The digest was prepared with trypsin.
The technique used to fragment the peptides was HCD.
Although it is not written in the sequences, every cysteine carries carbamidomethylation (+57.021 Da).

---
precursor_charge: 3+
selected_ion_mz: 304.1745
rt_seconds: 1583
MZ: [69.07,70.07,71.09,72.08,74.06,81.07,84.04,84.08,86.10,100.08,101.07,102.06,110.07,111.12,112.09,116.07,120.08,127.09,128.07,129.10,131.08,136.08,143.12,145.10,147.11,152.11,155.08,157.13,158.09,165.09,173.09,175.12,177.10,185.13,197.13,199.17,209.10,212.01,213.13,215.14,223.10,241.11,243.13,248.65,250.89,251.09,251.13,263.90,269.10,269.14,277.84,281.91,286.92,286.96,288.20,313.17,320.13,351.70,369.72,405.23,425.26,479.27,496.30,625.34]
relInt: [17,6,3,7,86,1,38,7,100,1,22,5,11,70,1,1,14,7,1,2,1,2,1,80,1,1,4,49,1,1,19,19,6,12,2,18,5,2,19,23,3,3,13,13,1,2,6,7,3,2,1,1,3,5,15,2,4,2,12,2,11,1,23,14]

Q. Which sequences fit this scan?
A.
1) TALEAHIR | 99%

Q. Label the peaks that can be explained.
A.
74.06,a1
84.04,imm E-H2O
86.10,imm L/I
102.06,imm E
110.07,imm H
112.09,imm R-NH3
145.10,a2
155.08,b2-H2O
157.13,int(AL-CO)
158.09,y1-NH3
173.09,b2
175.12,y1
185.13,int(AL)
209.10,int(AH)
213.13,y3^2+
215.14,int(LE-CO)
243.13,int(LE)
248.65,y4^2+
288.20,y2
313.17,y5^2+
369.72,y6^2+
425.26,y3
479.27,y4-NH3
496.30,y4
625.34,y5

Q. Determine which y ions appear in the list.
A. y1, y2, y3, y4, y5 and y6.

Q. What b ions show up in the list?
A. b2.

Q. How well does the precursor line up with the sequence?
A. The mass error is -1.7 ppm, as the calculated m/z is 304.1750.